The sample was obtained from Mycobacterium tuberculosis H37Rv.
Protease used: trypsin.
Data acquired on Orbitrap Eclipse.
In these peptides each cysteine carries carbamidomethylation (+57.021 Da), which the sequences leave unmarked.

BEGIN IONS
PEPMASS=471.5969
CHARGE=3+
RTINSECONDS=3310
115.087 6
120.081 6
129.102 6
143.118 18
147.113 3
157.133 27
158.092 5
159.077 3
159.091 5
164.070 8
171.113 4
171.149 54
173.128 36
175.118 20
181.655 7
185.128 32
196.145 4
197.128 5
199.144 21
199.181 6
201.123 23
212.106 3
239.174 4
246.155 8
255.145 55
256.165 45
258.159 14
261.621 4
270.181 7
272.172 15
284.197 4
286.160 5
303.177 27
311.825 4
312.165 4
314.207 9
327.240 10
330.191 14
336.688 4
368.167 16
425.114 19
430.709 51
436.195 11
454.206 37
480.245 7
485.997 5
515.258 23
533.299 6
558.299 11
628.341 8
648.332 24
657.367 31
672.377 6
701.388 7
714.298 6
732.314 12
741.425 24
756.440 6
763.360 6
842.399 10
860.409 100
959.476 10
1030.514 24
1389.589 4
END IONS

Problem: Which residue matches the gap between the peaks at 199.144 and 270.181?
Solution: A difference of 71.037 is observed; it matches alanine (A), residue mass 71.037.

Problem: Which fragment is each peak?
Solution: 129.102 [y1-H2O], 147.113 [y1], 171.149 [a2], 199.144 [b2], 256.165 [int AIA], 270.181 [b3], 284.197 [int VAI], 430.709 [y7 2+], 480.245 [y8 2+], 533.299 [y4], 648.332 [y5], 763.360 [y6], 842.399 [y7-H2O], 860.409 [y7], 959.476 [y8], 1030.514 [y9]

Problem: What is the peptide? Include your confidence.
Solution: VVAIAVPDDRTEK 0.99

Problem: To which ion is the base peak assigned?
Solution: m/z 860.409: y7, the last 7 residues (PDDRTEK), charge 1+.

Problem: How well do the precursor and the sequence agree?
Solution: The expected m/z is 471.5963, making the error +1.3 ppm.

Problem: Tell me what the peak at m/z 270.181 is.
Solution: The peak at m/z 270.181 is the ion b3, which here means the first 3 residues (VVA), charge 1+.